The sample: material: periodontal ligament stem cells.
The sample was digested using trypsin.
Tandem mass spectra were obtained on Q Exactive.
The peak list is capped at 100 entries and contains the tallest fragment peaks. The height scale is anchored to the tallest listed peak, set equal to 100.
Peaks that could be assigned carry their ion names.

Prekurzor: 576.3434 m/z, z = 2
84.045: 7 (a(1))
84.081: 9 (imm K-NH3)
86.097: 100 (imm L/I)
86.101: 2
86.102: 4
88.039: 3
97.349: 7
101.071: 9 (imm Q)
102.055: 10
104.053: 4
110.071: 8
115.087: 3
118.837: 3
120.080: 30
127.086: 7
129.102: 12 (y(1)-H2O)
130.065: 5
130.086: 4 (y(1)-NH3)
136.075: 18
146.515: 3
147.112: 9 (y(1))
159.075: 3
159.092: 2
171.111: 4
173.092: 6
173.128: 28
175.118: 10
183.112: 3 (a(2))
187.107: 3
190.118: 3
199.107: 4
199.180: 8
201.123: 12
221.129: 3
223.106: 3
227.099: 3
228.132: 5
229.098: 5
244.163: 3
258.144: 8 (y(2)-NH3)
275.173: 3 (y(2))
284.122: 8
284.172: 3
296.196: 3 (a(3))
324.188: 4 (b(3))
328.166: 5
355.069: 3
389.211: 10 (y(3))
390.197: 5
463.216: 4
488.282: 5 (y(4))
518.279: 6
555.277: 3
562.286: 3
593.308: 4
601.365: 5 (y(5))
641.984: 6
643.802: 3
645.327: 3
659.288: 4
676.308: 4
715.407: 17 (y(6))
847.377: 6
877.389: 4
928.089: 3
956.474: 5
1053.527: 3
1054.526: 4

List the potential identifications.
1) (pyro)-QVIINLVNQK (99%)

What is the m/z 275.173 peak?
The annotation at m/z 275.173 is y(2), which stands for the last 2 residues (QK), charge 1+.

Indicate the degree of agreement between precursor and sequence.
+1.1 ppm, based on a calculated m/z of 576.3428.